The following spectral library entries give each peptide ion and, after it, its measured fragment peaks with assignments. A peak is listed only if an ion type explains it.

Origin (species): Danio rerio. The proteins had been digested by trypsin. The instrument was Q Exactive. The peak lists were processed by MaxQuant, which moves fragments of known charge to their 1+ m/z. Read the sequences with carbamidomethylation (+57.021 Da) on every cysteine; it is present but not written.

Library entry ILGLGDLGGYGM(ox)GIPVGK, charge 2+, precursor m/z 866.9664
129.102 10 y1-H2O
136.076 29 imm. Y
143.118 7 int LG-CO
147.113 8 y1
169.133 9 int PV-CO
171.112 8 int LG
197.128 6 int PV
199.180 21 a2
204.134 31 y2
227.175 15 b2
284.196 34 b3
286.139 6 int LGD
343.161 8 int GLGD
400.256 100 y4
569.331 5 b6
774.419 6 y8
987.523 6 y11-CH4SO
1051.520 21 y11
1336.652 14 y14
P(correct): 99%

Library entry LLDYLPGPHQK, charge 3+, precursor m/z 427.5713
110.071 38 imm. H
129.102 17 y1-H2O
130.086 9 y1-NH3
136.076 49 imm. Y
147.113 13 y1
199.180 43 a2
227.175 13 b2
275.169 6 y2
389.193 6 int PGPH
392.180 11 int LDY
509.282 8 y4
566.302 8 y5
663.356 100 y6
P(correct): 99%

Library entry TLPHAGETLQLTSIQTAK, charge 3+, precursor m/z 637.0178
101.071 22 imm. Q
129.102 12 y1-H2O
147.113 14 y1
187.144 58 a2
215.139 18 b2
235.120 15 int PH
301.187 100 y3-H2O
319.198 13 y3
430.230 11 y4-NH3
447.255 17 y4
486.278 7 y9-H2O^2
560.339 13 y5
593.266 8 int PHAGET
647.368 37 y6
706.352 15 b7
748.419 67 y7
789.384 20 b8-H2O
807.394 30 b8
861.502 45 y8
902.463 8 b9-H2O
920.486 13 b9
972.528 10 y9-NH3
989.549 8 y9
1048.534 18 b10
P(correct): 99%

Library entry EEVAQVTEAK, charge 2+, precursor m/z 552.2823
101.071 13 imm. Q
102.055 16 a1
129.102 20 y1-H2O
130.086 12 y1-NH3
143.118 9 int VA-CO
147.113 19 y1
171.112 12 int VA
200.103 25 int AQ
200.139 6 y2-H2O
201.123 10 y2-NH3
218.150 37 y2
231.097 55 a2
241.081 36 b2-H2O
259.092 64 b2
299.171 15 int VAQ
302.134 5 int TEA
340.150 55 b3-H2O
347.192 10 y3
358.159 7 b3
411.187 18 b4-H2O
448.239 50 y4
547.308 56 y5
657.356 17 y6-H2O
658.340 28 y6-NH3
675.366 36 y6
729.374 10 y7-NH3
746.403 100 y7
845.473 42 y8
P(correct): 99%

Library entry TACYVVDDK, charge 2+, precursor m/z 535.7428
129.102 29 y1-H2O
130.086 11 y1-NH3
133.043 58 imm. C(cam)
136.076 91 imm. Y
145.097 100 a2
147.113 29 y1
173.092 43 b2
232.075 8 int AC
262.139 56 y2
296.106 26 int CY-CO
324.100 20 int CY
333.123 11 b3
377.166 25 y3
476.235 41 y4
575.302 38 y5
738.365 46 y6
898.396 64 y7
969.436 9 y8
P(correct): 99%

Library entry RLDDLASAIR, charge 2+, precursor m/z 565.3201
112.087 1 imm. R-NH3
157.109 1 y1-H2O
158.092 1 y1-NH3
175.119 7 y1
271.177 1 y2-NH3
385.219 3 b3
500.246 6 b4
630.393 6 y6
745.417 3 y7
842.436 3 b8
955.513 2 b9
973.531 2 y9
1129.631 100 prec
P(correct): 99%